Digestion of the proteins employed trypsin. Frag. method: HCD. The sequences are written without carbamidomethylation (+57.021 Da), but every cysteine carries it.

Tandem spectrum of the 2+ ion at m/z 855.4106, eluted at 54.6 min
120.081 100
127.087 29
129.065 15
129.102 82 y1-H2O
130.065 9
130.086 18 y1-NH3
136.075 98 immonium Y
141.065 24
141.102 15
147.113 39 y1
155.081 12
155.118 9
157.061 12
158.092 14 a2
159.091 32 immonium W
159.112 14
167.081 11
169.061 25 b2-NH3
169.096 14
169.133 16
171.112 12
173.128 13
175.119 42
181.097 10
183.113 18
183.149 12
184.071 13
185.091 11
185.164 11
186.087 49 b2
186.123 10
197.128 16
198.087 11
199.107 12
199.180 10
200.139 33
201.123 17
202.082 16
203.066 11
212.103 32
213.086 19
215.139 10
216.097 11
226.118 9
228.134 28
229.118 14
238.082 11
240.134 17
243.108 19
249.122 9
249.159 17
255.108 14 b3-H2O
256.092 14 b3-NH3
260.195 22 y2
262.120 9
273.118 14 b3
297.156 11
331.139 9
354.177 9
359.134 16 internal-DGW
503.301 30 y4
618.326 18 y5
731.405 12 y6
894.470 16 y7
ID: ANSDSNQVYLDGWLK
Estimated confidence: 99%
Elemental formula: C75H112N20O26; Calculated mass: 1708.8057 Da